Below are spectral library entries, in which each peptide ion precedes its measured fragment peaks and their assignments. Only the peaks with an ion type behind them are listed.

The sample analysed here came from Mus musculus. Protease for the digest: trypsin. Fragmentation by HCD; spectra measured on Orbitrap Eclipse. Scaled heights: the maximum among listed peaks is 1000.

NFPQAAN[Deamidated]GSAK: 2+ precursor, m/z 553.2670
84.05  112 = Q-NH3 immonium
84.08  360 = K-NH3 immonium
101.07  129 = Q immonium
120.08  365 = F immonium
129.10  888 = y1-H2O+
130.09  48 = y1-NH3+
147.11  140 = y1+
159.08  91 = int(SA)
198.13  85 = int(PQ-CO)
226.12  255 = int(PQ)
234.13  928 = a2+
262.12  81 = b2+
297.16  108 = int(PQA)
362.21  204 = y4+
365.19  77 = y8-H2O++
414.21  233 = y9-NH3++
422.72  1000 = y9++
477.24  283 = y5+
548.28  206 = y6+
619.32  521 = y7+
730.35  155 = y8-NH3+
747.38  209 = y8+
826.42  98 = y9-H2O+
827.40  75 = y9-NH3+
844.43  733 = y9+
Estimated confidence: 99%

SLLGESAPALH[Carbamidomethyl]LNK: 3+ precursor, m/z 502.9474
102.05  29 = E immonium
110.07  30 = H immonium
129.10  83 = y1-H2O+
141.07  55 = int(SA-H2O)
141.10  39 = int(AP-CO)
143.12  50 = int(LG-CO)
147.11  58 = y1+
159.08  122 = int(SA)
169.10  33 = int(AP)
171.11  85 = int(LG)
173.13  1000 = a2+
187.07  117 = int(GE)
201.12  348 = b2+
256.09  141 = int(GES-H2O)
261.16  44 = y2+
274.10  101 = int(GES)
300.16  39 = int(LGE)
308.17  33 = int(LH[Carbamidomethyl])
374.24  39 = y3+
416.74  33 = y7-NH3++
425.25  338 = y7++
460.77  64 = y8++
476.26  57 = int(PALH[Carbamidomethyl])
559.80  45 = y10-H2O++
568.32  98 = y4+
589.34  64 = int(PALH[Carbamidomethyl]L)
597.32  108 = y11++
653.86  41 = y12++
681.41  51 = y5+
703.39  43 = int(PALH[Carbamidomethyl]LN)
752.44  66 = y6+
832.47  54 = y7-NH3+
849.50  572 = y7+
920.53  65 = y8+
1007.57  88 = y9+
1193.63  31 = y11+
Estimated confidence: 90%